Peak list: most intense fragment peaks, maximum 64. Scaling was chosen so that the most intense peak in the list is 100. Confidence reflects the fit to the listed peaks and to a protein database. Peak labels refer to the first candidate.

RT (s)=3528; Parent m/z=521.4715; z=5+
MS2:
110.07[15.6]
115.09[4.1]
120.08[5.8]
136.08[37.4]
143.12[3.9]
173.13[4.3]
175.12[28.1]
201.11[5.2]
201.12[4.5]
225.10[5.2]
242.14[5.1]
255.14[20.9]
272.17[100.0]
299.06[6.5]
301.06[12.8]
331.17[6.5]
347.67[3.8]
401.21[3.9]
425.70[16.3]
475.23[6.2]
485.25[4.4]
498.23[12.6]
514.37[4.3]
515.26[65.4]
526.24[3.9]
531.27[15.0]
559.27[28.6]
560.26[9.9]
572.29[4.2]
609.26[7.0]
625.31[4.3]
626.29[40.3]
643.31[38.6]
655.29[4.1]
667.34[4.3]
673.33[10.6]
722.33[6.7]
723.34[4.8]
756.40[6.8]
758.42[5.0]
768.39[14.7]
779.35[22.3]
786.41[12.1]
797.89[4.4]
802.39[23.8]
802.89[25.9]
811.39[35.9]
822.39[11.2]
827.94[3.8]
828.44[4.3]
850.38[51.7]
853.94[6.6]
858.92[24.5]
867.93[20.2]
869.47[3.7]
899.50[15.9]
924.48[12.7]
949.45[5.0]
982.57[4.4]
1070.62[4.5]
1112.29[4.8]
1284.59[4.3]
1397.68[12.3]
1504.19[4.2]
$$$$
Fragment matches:
immonium H: 110.07
immonium F: 120.08
immonium Y: 136.08
int(VT-CO): 173.13
y1: 175.12
int(VT): 201.12
int(HS): 225.10
y2-NH3: 255.14
y2: 272.17
b3: 331.17
y3: 401.21
b8 2+: 425.70
b9 2+: 475.23
int(SFLH): 485.25
y4-NH3: 498.23
y4: 515.26
a5: 531.27
b5: 559.27
b11-H2O 2+: 560.26
y5-H2O: 625.31
y5-NH3: 626.29
y5: 643.31
b6: 722.33
y6: 756.40
b7: 779.35
b15-H2O 2+: 802.39
b15-NH3 2+: 802.89
b15 2+: 811.39
a8: 822.39
y14 2+: 827.94
y14 2+ isotope: 828.44
b8: 850.38
b16-H2O 2+: 858.92
b16 2+: 867.93
y7: 869.47
b17 2+: 924.48
b9: 949.45
y8: 982.57
b12: 1284.59
b13: 1397.68
Top candidate: SSRPMYGAVTSFLHSLIIQNEPR
Posterior probability: 99%
Modified residues: none
Calculated mass: 2602.3326 Da
Precursor mass error: -4.4 ppm
Backbone bonds with an ion: 16 of 22
Protein's organism: Homo sapiens
Neutral mass: 2602.321 Da
Order taken from the database: S1-R3, P4-M5, T10-F12, H14-S15

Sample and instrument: Source species: Homo sapiens. Digestion protease: trypsin. MS2 fragmentation method: HCD.